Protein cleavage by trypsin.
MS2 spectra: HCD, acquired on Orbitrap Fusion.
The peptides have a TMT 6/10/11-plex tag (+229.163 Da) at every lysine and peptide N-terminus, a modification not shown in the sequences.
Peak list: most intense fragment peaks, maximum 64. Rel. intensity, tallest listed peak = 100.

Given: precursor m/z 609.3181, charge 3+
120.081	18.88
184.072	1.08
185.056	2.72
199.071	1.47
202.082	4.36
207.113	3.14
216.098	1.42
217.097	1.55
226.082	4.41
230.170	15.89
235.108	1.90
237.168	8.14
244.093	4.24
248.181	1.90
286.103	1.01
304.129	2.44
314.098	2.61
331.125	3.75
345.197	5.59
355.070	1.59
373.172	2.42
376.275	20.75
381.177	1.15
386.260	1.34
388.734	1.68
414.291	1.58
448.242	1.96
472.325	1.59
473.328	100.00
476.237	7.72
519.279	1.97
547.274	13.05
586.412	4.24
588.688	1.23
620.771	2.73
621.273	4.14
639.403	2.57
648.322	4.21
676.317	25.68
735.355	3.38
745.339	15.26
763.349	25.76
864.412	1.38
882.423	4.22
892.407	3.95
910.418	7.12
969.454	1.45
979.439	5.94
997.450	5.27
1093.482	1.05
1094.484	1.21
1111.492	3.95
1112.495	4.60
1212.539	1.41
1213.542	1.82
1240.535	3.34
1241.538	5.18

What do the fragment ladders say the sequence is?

Precursor m/z = 609.3181, charge = 3+, neutral mass = 1824.932 Da.

In the y series, reading runs from the C-terminus and begins at water plus a proton (19.018):
y1 376.275: +357.257 = K(+229.16)
y2 473.328: +97.053 = P
y3 586.412: +113.084 = L/I
Between the last y ion and the whole peptide (MH+): 1239.53 = an open gap

b series (read from the N-terminus; start 1.007, a proton):
b1 345.197: +344.190 = D with the terminal +229.16
b2 476.237: +131.040 = M
b3 547.274: +71.037 = A
b4 676.317: +129.043 = E
b5 763.349: +87.032 = S
b6 910.418: +147.069 = F
b7 997.450: +87.032 = S
b8 1111.492: +114.042 = N
b9 1240.535: +129.043 = E
Step from the last b ion to MH+ less water: 567.39 = an open gap

Sequence matched: DMAESFSNEIPK (theoretical mass 1824.933 Da). Caveat: nothing in these steps tells L from I.

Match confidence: 99%
Identified fragments: 120.081: imm F; 184.072: int. SN-H2O; 202.082: int. SN; 207.113: int. SF-CO; 216.098: int. NE-CO; 217.097: int. SF-H2O; 226.082: int. NE-H2O; 230.170: intact tag; 235.108: int. SF; 237.168: y2++; 244.093: int. NE; 331.125: int. SNE; 345.197: b1+; 376.275: y1+; 448.242: a2+; 473.328: y2+; 476.237: b2+; 519.279: a3+; 547.274: b3+; 586.412: y3+; 648.322: a4+; 676.317: b4+; 735.355: a5+; 745.339: b5-H2O+; 763.349: b5+; 882.423: a6+; 892.407: b6-H2O+; 910.418: b6+; 969.454: a7+; 979.439: b7-H2O+; 997.450: b7+; 1093.482: b8-H2O+; 1094.484: b8-H2O+ iso1; 1111.492: b8+; 1112.495: b8+ iso1; 1212.539: a9+; 1213.542: a9+ iso1; 1240.535: b9+